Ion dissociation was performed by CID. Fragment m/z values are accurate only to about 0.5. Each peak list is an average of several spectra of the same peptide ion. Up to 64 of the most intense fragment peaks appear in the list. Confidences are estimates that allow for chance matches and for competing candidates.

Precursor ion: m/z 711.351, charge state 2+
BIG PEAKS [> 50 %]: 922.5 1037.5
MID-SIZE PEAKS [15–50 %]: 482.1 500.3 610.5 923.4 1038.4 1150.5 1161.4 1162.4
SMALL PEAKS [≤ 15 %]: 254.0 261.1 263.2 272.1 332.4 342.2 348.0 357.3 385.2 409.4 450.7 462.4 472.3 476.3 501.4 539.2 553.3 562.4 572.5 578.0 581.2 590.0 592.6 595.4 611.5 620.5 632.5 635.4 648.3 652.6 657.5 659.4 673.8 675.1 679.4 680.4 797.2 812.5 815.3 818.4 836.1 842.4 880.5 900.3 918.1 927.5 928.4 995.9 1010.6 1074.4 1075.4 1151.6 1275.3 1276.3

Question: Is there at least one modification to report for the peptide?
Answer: No, there is none to report.

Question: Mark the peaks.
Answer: y3 +YVK at 409.4, y4 +W at 595.4, y7 +PDD at 922.5, y8 +D at 1037.5, y9 +L at 1150.5, y10 2+ +I at 632.5, b3 +ASI at 272.1, b4 +L at 385.2, b5 +D at 500.3, b3-H2O at 254.0, b5-H2O at 482.1, a4 at 357.3, a5 at 472.3, b5 M+1 at 501.4, y7 M+1 at 923.4, y8 M+1 at 1038.4, y9 M+1 at 1151.6

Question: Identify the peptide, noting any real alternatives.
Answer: ASILDPDDWYVK
Probability: 0.99

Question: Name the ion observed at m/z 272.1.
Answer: The peak at m/z 272.1 comes from b3, that is, the first 3 residues (ASI), charge 1+.

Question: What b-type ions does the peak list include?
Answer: b3, b4 and b5.